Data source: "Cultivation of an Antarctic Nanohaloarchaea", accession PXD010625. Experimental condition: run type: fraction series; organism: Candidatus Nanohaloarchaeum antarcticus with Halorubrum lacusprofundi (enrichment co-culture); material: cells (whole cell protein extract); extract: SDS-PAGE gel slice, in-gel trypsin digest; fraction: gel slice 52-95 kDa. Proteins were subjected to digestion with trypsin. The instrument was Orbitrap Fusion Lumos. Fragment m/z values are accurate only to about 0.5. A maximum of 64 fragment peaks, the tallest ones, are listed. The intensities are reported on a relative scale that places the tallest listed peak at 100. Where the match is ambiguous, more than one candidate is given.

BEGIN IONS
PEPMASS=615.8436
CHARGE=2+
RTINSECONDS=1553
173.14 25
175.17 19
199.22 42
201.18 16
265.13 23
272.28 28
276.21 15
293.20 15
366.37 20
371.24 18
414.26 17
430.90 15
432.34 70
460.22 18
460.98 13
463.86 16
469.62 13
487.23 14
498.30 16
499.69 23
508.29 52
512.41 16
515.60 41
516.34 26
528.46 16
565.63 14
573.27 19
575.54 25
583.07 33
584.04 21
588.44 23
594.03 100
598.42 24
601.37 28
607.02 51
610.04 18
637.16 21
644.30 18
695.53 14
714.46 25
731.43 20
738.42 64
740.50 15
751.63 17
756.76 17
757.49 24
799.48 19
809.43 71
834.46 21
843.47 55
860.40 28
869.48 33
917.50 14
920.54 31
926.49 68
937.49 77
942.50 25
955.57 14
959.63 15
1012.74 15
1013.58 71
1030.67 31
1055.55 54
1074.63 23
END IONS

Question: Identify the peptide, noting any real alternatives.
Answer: TVAVELADRTR
Confidence: 99%
Alternative assignments: none

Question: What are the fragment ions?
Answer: b9-H2O = 937.49, y3 = 432.34, precursor-H2O++ = 607.02, y9 = 1030.67, b3 = 272.28, y5-NH3 = 601.37, y7 = 860.40, y6-NH3 = 714.46, a2 = 173.14, y6++ = 366.37, y6 = 731.43, b8 = 799.48, y1 = 175.17, b4 = 371.24, y3-H2O = 414.26, b2 = 201.18, y2 = 276.21, y8 = 959.63, y7++ = 430.90, y10++ = 565.63, b9 = 955.57

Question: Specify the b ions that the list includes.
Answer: b2, b3, b4, b8 and b9.